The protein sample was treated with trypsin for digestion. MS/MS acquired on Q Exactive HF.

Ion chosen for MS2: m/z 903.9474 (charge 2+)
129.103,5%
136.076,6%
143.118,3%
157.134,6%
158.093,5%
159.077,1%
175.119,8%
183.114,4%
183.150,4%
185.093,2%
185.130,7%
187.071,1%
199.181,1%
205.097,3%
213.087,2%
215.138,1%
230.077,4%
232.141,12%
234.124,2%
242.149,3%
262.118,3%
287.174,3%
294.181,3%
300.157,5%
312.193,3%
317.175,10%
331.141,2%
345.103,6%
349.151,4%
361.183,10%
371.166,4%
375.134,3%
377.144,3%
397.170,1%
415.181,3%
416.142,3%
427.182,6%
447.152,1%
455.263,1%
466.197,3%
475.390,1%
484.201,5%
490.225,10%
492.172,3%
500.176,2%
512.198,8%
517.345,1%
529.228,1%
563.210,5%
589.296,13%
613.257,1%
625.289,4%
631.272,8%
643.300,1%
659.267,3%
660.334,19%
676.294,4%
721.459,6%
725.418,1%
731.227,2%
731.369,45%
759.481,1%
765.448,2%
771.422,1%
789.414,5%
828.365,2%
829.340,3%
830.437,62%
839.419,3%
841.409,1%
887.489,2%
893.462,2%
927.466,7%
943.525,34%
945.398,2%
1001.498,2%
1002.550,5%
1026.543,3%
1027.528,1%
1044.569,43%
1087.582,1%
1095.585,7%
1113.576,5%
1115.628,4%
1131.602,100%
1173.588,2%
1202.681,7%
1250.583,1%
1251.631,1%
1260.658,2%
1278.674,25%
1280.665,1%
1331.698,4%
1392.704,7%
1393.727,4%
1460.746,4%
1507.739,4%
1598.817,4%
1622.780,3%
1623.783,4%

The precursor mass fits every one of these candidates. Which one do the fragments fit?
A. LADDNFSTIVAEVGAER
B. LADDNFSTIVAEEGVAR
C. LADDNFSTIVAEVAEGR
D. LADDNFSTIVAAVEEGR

LADDNFSTIVAAVEEGR, listed as D. Looking at matched b and y ions, we get 16 for A, 16 for B, 18 for C and 20 for D.

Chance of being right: 0.99
Peaks accounted for:
157.134 a(2)
158.093 y(1)-NH3
159.077 AD-CO internal
175.119 y(1)
185.130 b(2)
187.071 AD internal
215.138 TI internal
230.077 DN internal
232.141 y(2)
234.124 NF-CO internal
242.149 VAA internal
262.118 NF internal
300.157 b(3)
331.141 NFS-H2O internal
345.103 DDN internal
349.151 NFS internal
361.183 y(3)
377.144 DNF internal
397.170 b(4)-H2O
415.181 b(4)
416.142 ADDN internal
490.225 y(4)
492.172 DDNF internal
512.198 b(5)-NH3
529.228 b(5)
589.296 y(5)
643.300 y(6)-NH3
659.267 b(6)-NH3
660.334 y(6)
676.294 b(6)
731.369 y(7)
830.437 y(8)
943.525 y(9)
1026.543 y(10)-H2O
1027.528 y(10)-NH3
1044.569 y(10)
1113.576 y(11)-H2O
1131.602 y(11)
1260.658 y(12)-H2O
1278.674 y(12)
1392.704 y(13)
1507.739 y(14)
1622.780 y(15)
1623.783 y(15) iso1